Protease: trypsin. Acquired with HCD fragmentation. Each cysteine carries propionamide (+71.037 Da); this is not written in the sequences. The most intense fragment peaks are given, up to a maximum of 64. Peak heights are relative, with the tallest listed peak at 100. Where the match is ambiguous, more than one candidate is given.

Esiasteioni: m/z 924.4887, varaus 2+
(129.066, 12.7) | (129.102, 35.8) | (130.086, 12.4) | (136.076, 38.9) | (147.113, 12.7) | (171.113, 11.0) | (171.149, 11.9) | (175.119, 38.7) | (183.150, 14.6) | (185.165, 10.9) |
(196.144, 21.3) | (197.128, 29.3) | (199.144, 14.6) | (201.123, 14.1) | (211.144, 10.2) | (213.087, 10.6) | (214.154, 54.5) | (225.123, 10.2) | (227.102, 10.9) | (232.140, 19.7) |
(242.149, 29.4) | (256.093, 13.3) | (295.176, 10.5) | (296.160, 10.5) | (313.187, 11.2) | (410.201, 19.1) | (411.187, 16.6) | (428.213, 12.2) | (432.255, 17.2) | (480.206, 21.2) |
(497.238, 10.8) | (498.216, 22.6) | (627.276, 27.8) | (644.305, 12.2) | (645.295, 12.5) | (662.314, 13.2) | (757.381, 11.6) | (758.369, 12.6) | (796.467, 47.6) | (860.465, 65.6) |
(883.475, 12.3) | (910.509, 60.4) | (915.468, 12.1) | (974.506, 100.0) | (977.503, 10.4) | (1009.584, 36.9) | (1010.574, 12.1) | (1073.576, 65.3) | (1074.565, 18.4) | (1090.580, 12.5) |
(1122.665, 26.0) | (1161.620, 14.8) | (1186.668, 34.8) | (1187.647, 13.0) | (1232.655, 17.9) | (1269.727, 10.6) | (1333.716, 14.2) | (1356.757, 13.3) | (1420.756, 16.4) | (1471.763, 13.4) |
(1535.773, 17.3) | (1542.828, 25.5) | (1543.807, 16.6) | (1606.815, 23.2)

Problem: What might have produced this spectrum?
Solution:
1. QIADSFLVNPAM[+15.9949]LTVGR, 0.99

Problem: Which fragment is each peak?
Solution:
y1	175.119
y2	232.140
y4	432.255
y8	860.465
y9	974.506
y10	1073.576
y11	1186.668
y12	1333.716
y13	1420.756
y14	1535.773
y15	1606.815
b2	242.149
b3	313.187
b4	428.213
b6	662.314
y8-CH4SO	796.467
y9-CH4SO	910.509
y11-CH4SO	1122.665
y12-CH4SO	1269.727
y13-CH4SO	1356.757
y15-CH4SO	1542.828
b2-NH3	225.123
b3-H2O	295.176
b3-NH3	296.160
b4-H2O	410.201
b4-NH3	411.187
b5-H2O	497.238
b5-NH3	498.216
b6-H2O	644.305
b6-NH3	645.295
b7-H2O	757.381
b7-NH3	758.369
a2	214.154
precursor-H2O^2+	915.468
internal-TV	201.123

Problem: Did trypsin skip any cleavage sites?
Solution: None present.

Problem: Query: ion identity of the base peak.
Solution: The signal at m/z 974.506 corresponds to y9, namely the last 9 residues (NPAMLTVGR), charge 1+.